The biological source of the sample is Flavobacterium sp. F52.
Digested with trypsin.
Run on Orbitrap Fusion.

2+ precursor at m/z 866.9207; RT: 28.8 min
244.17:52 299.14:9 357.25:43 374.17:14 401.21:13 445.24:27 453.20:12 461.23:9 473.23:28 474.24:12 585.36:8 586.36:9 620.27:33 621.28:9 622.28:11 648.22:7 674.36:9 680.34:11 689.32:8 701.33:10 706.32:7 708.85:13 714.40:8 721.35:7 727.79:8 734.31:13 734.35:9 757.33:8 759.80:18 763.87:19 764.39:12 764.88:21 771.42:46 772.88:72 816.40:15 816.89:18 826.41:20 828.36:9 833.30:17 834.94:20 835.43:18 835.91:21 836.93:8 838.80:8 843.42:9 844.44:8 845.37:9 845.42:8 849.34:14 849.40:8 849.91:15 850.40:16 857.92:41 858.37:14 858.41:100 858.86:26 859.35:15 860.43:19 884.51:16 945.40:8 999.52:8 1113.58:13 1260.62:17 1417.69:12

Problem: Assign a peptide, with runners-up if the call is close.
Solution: TSQGVM[Oxidation]NDLGEEVLPK, 99%

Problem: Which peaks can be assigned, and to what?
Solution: {"y2": 244.17, "b3-H2O": 299.14, "y3": 357.25, "b4": 374.17, "a5": 445.24, "b5": 473.23, "y5": 585.36, "b6": 620.27, "y12++": 680.34, "a7": 706.32, "y13++": 708.85, "y6": 714.40, "b7": 734.31, "y14-H2O++": 763.87, "y14-NH3++": 764.39, "y7": 771.42, "y14++": 772.88, "y15++": 816.40, "y15++ iso1": 816.89, "b8": 849.34, "prec-H2O++": 857.92, "prec-NH3++": 858.41, "y8": 884.51, "b9-NH3": 945.40, "y9": 999.52, "y10": 1113.58, "y11": 1260.62}

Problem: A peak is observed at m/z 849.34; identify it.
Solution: mz=849.34; ion=b8; description=the first 8 residues (TSQGVMND), charge 1+

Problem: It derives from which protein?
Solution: DNA-directed RNA polymerase subunit beta (rpoB, A0AA94JQF3, Flavobacterium columnare), residues 946 to 961 (not unique: other genes encoding it, 1).

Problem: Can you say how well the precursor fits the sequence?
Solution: Referenced to the computed m/z of 866.9247, the error is -4.7 ppm.

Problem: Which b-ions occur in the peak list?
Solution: b4, b5, b6, b7 and b8.